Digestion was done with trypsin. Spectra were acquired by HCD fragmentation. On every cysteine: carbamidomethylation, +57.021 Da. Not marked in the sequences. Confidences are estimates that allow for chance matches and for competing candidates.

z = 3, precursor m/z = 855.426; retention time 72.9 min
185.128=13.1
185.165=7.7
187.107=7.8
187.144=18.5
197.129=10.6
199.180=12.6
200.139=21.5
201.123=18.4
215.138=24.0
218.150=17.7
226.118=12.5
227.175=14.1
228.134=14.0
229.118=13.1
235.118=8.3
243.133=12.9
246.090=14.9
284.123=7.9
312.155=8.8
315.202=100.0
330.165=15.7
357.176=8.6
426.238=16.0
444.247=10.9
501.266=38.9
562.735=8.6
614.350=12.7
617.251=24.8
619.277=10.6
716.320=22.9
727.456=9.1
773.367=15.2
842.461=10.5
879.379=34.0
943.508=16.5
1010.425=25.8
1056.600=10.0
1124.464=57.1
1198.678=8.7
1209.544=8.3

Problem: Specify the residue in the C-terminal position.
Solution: Residue: lysine (K).

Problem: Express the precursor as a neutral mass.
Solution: 2563.256 Da, i.e. (m/z − 1.00728) × 3.

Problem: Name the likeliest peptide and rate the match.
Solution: TDREDVYMNIEAALTDLIGEPAK (0.99)

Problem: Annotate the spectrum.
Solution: y(2) +AK (218.150), y(3) +P (315.202), y(4) +E (444.247), y(5) +G (501.266), y(6) +I (614.350), y(8) +DL (842.461), y(9) +T (943.508), y(10) +L (1056.600), b(5) (617.251), b(6) +V (716.320), b(7) +Y (879.379), b(8) +M (1010.425), b(9) +N (1124.464), b(9)^2 (562.735), b(10)^2 +I (619.277), y(2)-H2O (200.139), y(2)-NH3 (201.123), y(4)-H2O (426.238), internal AL (185.128), internal LT-CO (187.144), internal LT-H2O (197.129), internal LI-CO (199.180), internal LT (215.138), internal LI (227.175), internal NI (228.134), internal DL (229.118), internal IE (243.133), internal MN (246.090), internal GEP (284.123), internal LTD-H2O (312.155), internal LTD (330.165), internal NIE (357.176)

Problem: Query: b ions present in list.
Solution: b5, b6, b7, b8, b9 and b10.

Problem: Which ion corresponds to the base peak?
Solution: The ion at m/z 315.202 is y(3), corresponding to the last 3 residues (PAK), charge 1+.

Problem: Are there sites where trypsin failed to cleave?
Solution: 1 missed, following R3.